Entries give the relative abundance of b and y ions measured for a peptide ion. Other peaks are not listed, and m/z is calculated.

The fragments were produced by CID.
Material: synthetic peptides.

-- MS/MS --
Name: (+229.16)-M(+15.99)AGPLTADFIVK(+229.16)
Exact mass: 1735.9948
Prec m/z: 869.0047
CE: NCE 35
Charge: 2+
376.28;470 <y1>
377.21;180 <b1>
448.24;110 <b2>
475.34;320 <y2>
505.26;150 <b3>
588.43;120 <y3>
602.32;10 <b4>
616.88;10 <y9^2>
680.91;20 <y11^2>
715.40;130 <b5>
735.50;1000 <y4>
816.45;140 <b6>
850.52;210 <y5>
887.49;60 <b7>
921.56;270 <y6>
1002.51;620 <b8>
1022.61;210 <y7>
1135.69;20 <y8>
1149.58;70 <b9>
1232.75;310 <y9>
1262.67;200 <b10>
1289.77;290 <y10>
1360.80;300 <y11>
1361.73;410 <b11>

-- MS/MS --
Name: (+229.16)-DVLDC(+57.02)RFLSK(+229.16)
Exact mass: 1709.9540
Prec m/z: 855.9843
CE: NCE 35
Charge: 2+
345.20;60 <b1>
376.28;30 <y1>
444.27;30 <b2>
463.31;50 <y2>
520.30;500 <y6^2>
557.35;30 <b3>
576.39;30 <y3>
577.81;20 <y7^2>
634.36;20 <y8^2>
672.38;490 <b4>
683.89;1000 <y9^2>
723.46;70 <y4>
832.41;20 <b5>
879.56;10 <y5>
988.51;30 <b6>
1039.59;410 <y6>
1154.62;20 <y7>
1248.66;20 <b8>
1267.70;30 <y8>
1335.69;20 <b9>
1366.77;40 <y9>

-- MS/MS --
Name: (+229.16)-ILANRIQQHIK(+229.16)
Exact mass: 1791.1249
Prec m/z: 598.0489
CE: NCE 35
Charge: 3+
313.71;60 <y3^2>
343.25;220 <b1>
376.28;700 <y1>
377.74;20 <y4^2>
399.26;140 <b5^2>
441.77;40 <y5^2>
455.81;180 <b6^2>
456.34;220 <b2>
489.36;420 <y2>
498.31;90 <y6^2>
519.83;100 <b7^2>
527.38;140 <b3>
576.36;1000 <y7^2>
583.86;270 <b8^2>
626.42;230 <y3>
633.39;120 <y8^2>
641.42;60 <b4>
652.39;440 <b9^2>
668.90;190 <y9^2>
708.94;260 <b10^2>
725.45;900 <y10^2>
754.48;100 <y4>
797.52;60 <b5>
882.54;50 <y5>
910.60;100 <b6>
995.62;70 <y6>
1038.66;80 <b7>
1166.72;40 <b8>
1303.78;10 <b9>
1416.86;20 <b10>

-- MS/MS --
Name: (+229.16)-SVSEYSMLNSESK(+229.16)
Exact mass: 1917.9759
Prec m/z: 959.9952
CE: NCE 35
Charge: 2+
317.20;280 <b1>
376.28;260 <y1>
416.27;370 <b2>
463.31;740 <y2>
503.30;370 <b3>
592.35;200 <y3>
632.35;1000 <b4>
644.33;10 <y9^2>
679.38;600 <y4>
793.43;990 <y5>
795.41;810 <b5>
801.90;10 <y12^2>
882.44;880 <b6>
906.51;820 <y6>
1013.48;530 <b7>
1037.55;500 <y7>
1124.58;920 <y8>
1126.57;790 <b8>
1240.61;390 <b9>
1287.65;810 <y9>
1327.64;110 <b10>
1416.69;170 <y10>
1456.68;360 <b11>
1503.72;490 <y11>
1543.71;120 <b12>
1602.79;140 <y12>

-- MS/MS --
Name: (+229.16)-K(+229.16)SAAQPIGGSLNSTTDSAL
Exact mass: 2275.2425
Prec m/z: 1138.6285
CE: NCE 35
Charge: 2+
587.43;100 <b1>
607.29;10 <y6>
634.89;30 <b9^2>
674.46;50 <b2>
678.41;40 <b10^2>
734.95;50 <b11^2>
745.50;100 <b3>
791.97;190 <b12^2>
808.37;10 <y8>
816.53;180 <b4>
835.49;100 <b13^2>
886.01;80 <b14^2>
921.45;10 <y9>
936.53;40 <b15^2>
944.59;880 <b5>
994.05;1000 <b16^2>
1008.48;10 <y10>
1037.56;190 <b17^2>
1041.65;60 <b6>
1065.51;30 <y11>
1073.08;370 <b18^2>
1122.53;20 <y12>
1154.73;250 <b7>
1211.75;100 <b8>
1268.77;70 <b9>
1332.66;220 <y14>
1355.80;70 <b10>
1460.72;10 <y15>
1468.89;90 <b11>
1582.93;60 <b12>
1669.96;20 <b13>